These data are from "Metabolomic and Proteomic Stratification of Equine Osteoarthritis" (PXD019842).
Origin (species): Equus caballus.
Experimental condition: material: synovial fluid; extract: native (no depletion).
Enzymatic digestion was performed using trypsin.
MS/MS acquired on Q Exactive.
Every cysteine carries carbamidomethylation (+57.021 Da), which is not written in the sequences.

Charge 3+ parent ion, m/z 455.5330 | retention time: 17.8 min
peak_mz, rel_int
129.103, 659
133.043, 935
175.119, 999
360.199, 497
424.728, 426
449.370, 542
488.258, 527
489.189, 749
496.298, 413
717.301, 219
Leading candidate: CRGDLDCGAGQR
Conf.: 90%
Modifications: only the fixed ones | Theoretical neutral mass: 1363.5721 Da | Intensity explained: 66% | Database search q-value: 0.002 | Protein match: WAP domain-containing protein (LOC102148710, A0A3Q2KWM2) | Precursor neutral mass: 1363.577 Da | Order not shown by the fragments: C1-D4, L5-D6, G8-A9, G10-Q11
Fragment assignments: {"a1": 133.04, "y1": 175.12, "y3": 360.20, "y5": 488.26, "b4": 489.19, "b6": 717.30}